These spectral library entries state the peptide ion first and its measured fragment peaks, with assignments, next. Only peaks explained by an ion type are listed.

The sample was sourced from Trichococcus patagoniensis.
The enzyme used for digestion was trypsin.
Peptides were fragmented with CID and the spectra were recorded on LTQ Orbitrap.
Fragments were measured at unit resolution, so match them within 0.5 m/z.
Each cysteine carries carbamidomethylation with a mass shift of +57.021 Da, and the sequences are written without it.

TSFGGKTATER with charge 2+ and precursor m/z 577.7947
175.20 9 y1
405.28 5 y3
410.34 8 y8++
476.15 12 y4
483.66 100 y9++
560.29 20 b6-H2O or y5-NH3
568.98 70 p-H2O++
679.25 8 b7
762.36 22 y7
819.33 39 y8
966.70 14 y9
980.51 5 b10
Probability: 0.99

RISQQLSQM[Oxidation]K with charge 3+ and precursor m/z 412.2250
270.07 5 b2
307.00 38 b5++
311.73 9 y5++
357.05 4 b3
363.57 59 b6++
366.80 9 y6-H2O++
375.50 8 y6++
485.15 24 b4
509.08 100 y4
613.37 58 b5
622.28 46 y5
726.22 3 b6
750.26 6 y6
Probability: 0.99

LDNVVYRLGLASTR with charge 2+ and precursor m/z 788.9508
675.06 100 y12++
779.83 6 p-H2O++
1019.58 5 y9-NH3
1020.71 1 y9-NH3 isotope
1118.42 4 y10-NH3
Probability: 0.99

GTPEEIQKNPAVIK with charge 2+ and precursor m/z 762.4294
514.24 6 b5
527.10 10 y5
528.22 3 y5 isotope
570.40 9 y10++
609.03 4 b6-H2O
627.09 3 b6
641.19 17 y6
642.27 4 y6 isotope
680.30 8 b13-H2O++
683.39 96 y12++
737.18 6 b7-H2O
753.38 100 p-H2O++
769.45 3 y7
865.13 11 b8-H2O
897.37 7 y8
979.25 5 b9-H2O
997.48 10 b9
998.40 3 b9 isotope
1010.50 13 y9
1139.55 8 y10
1165.23 11 b11
1246.56 5 b12-H2O
1264.50 19 b12
1265.52 3 b12 isotope
1377.68 7 b13
1378.76 4 b13 isotope
Probability: 0.99

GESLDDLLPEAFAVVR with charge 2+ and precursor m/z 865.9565
857.24 6 p-H2O++
888.65 100 y8
1001.64 18 y9
1002.52 13 y9 isotope
1114.71 12 y10
1140.60 3 b11
1287.70 3 b12
1330.78 4 a13
1344.52 14 y12
Probability: 0.99